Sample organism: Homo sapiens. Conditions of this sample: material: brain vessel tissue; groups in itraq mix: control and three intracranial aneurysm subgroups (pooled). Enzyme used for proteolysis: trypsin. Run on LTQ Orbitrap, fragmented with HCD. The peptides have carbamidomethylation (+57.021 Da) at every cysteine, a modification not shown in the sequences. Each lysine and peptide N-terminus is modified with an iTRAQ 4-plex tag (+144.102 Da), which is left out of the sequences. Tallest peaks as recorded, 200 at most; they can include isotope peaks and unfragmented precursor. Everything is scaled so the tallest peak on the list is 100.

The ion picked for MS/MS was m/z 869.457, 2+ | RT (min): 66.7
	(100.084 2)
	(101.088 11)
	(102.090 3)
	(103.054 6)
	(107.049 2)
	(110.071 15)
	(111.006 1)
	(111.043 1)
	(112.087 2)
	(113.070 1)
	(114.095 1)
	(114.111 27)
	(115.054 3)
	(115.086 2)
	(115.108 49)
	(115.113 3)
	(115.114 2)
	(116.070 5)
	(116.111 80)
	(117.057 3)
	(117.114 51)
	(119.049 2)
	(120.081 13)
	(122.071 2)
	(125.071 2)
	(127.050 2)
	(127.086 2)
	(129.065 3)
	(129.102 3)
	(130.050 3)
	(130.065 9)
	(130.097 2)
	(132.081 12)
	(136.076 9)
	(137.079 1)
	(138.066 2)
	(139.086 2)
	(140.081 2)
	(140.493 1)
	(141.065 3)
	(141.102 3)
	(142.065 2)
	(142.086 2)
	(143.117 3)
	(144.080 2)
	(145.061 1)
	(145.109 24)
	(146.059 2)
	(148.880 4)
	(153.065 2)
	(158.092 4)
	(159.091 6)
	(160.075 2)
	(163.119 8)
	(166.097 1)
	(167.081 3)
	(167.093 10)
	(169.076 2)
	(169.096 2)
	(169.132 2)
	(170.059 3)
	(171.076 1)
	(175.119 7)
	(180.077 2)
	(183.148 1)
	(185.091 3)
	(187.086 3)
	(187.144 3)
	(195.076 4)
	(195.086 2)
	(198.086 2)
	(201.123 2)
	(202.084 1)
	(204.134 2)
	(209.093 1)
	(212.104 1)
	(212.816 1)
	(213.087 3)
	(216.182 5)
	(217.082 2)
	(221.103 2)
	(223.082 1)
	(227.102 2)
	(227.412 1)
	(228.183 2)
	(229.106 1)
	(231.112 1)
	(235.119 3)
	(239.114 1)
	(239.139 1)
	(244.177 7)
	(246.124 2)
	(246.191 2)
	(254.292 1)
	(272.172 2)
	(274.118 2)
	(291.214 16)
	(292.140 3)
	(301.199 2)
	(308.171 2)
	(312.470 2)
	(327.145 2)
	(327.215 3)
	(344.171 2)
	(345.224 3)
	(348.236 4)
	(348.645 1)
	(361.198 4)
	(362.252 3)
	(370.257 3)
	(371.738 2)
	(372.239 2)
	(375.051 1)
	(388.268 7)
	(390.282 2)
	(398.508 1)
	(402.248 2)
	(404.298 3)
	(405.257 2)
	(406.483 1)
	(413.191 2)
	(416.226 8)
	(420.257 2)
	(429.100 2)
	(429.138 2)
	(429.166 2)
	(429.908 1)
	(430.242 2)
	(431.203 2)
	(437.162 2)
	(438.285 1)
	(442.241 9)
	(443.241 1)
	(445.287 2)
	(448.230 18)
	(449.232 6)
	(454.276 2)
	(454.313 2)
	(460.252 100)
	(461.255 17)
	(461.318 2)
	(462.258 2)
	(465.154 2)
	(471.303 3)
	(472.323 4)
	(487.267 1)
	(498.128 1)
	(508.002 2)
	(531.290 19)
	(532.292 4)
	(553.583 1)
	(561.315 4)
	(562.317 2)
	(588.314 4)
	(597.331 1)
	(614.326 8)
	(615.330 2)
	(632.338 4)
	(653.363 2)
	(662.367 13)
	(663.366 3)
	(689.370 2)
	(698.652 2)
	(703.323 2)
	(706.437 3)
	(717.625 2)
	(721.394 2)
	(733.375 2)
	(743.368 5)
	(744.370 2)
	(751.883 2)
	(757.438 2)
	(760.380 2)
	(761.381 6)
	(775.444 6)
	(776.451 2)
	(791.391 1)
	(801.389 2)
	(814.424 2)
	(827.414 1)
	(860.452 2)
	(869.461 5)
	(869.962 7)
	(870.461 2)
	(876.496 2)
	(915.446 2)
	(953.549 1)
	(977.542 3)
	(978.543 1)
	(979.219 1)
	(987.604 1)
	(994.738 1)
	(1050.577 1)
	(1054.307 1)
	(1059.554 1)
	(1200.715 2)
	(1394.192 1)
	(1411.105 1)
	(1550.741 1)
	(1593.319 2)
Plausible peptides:
1. VTDATETTITISWR: 0.99
Chemical formula: C73[13C]3H124N19[15N]O26 | Explained intensity: 59% | Backbone bonds with an ion: 13 of 13 | Species: Homo sapiens | Order not fixed by the main ion series: none
Peak annotations: 112.087 = imm(R-NH3), 114.111 = reporter ion, 115.108 = reporter ion, 115.113 = reporter ion, 115.114 = reporter ion, 116.111 = reporter ion, 117.114 = reporter ion, 145.109 = whole tag, 158.092 = y1-NH3, 159.091 = imm(W), 175.119 = y1, 201.123 = internal-IS, 216.182 = a1, 217.082 = internal-TD, 244.177 = b1, 246.124 = internal-SW-CO, 274.118 = internal-SW, 327.215 = b2-H2O, 344.171 = y2-NH3, 345.224 = b2, 361.198 = y2, 430.242 = y7-NH3 2+, 431.203 = y3-NH3, 442.241 = b3-H2O, 443.241 = b3-H2O 13C, 448.230 = y3, 449.232 = y3 13C, 460.252 = b3, 461.255 = b3 13C, 462.258 = b3 13C2, 531.290 = b4, 532.292 = b4 13C, 561.315 = y4, 562.317 = y4 13C, 614.326 = b5-H2O, 615.330 = b5-H2O 13C, 632.338 = b5, 662.367 = y5, 663.366 = y5 13C, 743.368 = b6-H2O, 744.370 = b6-H2O 13C, 757.438 = y6-H2O, 761.381 = b6, 775.444 = y6, 776.451 = y6 13C, 860.452 = precursor-H2O 2+, 869.461 = precursor 2+, 869.962 = precursor 2+ 13C, 870.461 = precursor 2+ 13C2, 876.496 = y7, 977.542 = y8, 978.543 = y8 13C